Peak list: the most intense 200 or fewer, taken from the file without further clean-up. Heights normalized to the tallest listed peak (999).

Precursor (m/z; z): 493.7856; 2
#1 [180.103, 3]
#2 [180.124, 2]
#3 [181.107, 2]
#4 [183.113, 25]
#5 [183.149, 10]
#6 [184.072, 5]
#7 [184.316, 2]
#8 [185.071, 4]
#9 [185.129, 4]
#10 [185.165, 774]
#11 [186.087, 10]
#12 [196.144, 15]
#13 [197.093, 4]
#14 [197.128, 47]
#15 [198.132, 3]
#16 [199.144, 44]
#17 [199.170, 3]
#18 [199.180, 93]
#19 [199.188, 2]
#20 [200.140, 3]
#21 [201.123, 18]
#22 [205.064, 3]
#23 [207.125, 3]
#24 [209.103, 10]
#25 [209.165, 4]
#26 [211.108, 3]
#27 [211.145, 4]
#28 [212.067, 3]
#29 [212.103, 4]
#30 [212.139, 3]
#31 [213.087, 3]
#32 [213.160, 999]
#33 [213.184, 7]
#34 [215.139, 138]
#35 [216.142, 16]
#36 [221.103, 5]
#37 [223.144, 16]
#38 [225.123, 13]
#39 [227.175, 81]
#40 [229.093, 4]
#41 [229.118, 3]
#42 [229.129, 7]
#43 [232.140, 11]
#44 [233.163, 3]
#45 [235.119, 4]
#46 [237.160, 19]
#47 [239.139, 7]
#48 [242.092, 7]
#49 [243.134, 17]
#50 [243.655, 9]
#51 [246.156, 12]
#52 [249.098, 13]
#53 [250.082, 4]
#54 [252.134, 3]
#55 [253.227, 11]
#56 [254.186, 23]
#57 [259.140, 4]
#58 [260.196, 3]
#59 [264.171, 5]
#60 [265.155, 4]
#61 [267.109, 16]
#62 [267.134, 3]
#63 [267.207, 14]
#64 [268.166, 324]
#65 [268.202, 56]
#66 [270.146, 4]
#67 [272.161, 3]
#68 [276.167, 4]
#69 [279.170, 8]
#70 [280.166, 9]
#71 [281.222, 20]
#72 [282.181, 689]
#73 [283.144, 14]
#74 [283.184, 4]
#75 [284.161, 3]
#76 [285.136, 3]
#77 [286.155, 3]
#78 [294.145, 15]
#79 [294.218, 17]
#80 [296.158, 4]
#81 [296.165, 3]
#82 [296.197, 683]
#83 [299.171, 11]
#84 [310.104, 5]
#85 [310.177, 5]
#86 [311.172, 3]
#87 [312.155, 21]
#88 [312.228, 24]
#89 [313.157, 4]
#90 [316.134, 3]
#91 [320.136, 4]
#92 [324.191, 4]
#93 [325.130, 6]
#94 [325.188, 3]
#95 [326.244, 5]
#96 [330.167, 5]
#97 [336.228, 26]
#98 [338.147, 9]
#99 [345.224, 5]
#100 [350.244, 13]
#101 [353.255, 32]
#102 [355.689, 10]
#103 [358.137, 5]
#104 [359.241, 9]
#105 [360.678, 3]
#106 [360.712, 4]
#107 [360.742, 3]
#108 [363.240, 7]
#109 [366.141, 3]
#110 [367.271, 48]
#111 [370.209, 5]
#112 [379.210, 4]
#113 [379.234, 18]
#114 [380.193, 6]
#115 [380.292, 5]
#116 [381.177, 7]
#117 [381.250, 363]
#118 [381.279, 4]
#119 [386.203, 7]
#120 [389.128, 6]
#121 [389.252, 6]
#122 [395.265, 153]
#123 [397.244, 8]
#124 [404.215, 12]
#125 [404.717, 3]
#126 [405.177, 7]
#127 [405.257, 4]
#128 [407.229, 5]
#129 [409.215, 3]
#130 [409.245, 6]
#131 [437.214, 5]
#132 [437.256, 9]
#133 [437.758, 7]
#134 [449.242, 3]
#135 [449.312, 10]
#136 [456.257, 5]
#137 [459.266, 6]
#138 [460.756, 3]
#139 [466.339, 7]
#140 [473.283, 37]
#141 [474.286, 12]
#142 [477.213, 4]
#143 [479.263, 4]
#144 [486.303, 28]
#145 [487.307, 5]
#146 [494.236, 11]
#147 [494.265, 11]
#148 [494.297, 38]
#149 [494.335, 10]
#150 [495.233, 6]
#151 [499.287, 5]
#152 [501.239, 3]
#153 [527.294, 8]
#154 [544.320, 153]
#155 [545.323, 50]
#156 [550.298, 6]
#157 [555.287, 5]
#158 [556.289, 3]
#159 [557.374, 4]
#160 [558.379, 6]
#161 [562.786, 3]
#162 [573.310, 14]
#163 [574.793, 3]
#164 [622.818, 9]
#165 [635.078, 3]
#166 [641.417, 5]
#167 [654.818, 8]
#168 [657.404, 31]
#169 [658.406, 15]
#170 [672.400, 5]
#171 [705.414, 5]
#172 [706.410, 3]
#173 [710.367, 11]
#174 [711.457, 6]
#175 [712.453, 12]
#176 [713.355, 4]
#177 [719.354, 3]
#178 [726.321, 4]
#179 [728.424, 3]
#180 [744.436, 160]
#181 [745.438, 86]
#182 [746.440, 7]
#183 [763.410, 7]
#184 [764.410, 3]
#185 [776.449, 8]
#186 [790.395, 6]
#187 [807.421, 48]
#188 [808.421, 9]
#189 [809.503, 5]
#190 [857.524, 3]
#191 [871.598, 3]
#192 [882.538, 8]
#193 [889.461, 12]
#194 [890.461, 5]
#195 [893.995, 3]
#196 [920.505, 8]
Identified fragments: 246.156: y2+ +AR, 359.241: y3+ +I, 473.283: y4+ +N, 544.320: y5+ +A, 657.404: y6+ +I, 744.436: y7+ +S, 857.524: y8+ +I, 243.134: b2+ +EI, 330.167: b3+ +S, 229.129: y2-NH3+, 456.257: y4-NH3+, 527.294: y5-NH3+, 225.123: b2-H2O+, 312.155: b3-H2O+, 215.139: a2+, 216.142: a2+ isotope, 313.157: b3-H2O+ isotope, 474.286: y4+ isotope, 545.323: y5+ isotope, 658.406: y6+ isotope, 745.438: y7+ isotope, 746.440: y7+ 2nd isotope
Sequence: EISIANIAR
Confidence in the match: 85%
Lower-ranked matches: none
Mods: none | Molecular formula: C42H75N13O14 | Monoisotopic mass: 985.5556 Da | Intensity explained: 13% | Cleavages seen: 7 of 8 | Species: Chlorobaculum tepidum | Residues the ladder does not order: A8-R9
Likely also present: NNELKPISVPITR (3+), giving 229.093: b2+, 276.167: y2+, 358.137: b3+, 389.252: y3+, 486.303: y4+, 672.400: y6+, 882.538: y8+

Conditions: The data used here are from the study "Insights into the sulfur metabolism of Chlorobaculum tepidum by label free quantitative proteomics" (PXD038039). The sample originates from Chlorobaculum tepidum TLS. The sample: material: whole cell lysate; time: 20 hours post incubation. Digestion was done with trypsin. Ion dissociation was performed by HCD.